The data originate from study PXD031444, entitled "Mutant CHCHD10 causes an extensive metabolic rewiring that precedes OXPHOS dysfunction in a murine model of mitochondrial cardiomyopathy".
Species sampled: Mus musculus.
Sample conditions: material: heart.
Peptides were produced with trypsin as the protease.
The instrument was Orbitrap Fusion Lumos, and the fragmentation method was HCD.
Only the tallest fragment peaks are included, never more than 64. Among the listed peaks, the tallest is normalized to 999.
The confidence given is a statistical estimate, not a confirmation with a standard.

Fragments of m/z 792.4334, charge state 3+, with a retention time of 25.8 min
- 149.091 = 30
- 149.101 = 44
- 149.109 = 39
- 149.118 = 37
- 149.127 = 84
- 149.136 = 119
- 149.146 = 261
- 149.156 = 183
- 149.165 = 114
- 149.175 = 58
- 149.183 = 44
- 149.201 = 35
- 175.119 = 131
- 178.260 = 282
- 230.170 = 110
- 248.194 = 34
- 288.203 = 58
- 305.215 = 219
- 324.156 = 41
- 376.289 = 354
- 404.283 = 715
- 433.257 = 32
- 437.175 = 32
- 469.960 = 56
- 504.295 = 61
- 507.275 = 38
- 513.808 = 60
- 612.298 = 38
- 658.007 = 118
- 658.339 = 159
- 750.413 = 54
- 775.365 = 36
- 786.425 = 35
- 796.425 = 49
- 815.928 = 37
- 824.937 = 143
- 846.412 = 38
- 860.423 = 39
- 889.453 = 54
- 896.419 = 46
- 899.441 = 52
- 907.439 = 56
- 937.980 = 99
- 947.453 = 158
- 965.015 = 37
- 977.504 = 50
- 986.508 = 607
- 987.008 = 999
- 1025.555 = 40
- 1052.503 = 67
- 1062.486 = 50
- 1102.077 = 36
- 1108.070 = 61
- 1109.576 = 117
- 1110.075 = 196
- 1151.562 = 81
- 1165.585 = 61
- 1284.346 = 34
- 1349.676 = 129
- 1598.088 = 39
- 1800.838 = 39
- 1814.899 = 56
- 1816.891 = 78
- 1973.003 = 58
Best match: (tmtpro)-VPPEGPK(tmtpro)DTASSANGPSR 99%
Modified residues: a TMTpro tag on the N-terminus and a TMTpro tag on K7 | Calculated monoisotopic mass: 2374.2738 Da | Precursor error: +1.9 ppm | Explained intensity: 56% | Bond coverage: 10 of 17 | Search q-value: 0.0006 | Source protein: BAG family molecular chaperone regulator 3 (Bag3, Q9JLV1) | Location: 56-73
Ions assigned: 175.119 y1 | 305.215 whole tag | 324.156 PPE internal | 376.289 a1 | 404.283 b1 | 658.007 y17³⁺ | 658.339 y17³⁺ isotope | 775.365 y8 | 786.425 precursor-H2O³⁺ | 796.425 y13²⁺ | 815.928 y14-H2O²⁺ | 824.937 y14²⁺ | 846.412 y9 | 889.453 y15²⁺ | 937.980 y16²⁺ | 947.453 y10 | 977.504 y17-H2O²⁺ | 986.508 y17²⁺ | 987.008 y17²⁺ isotope | 1062.486 y11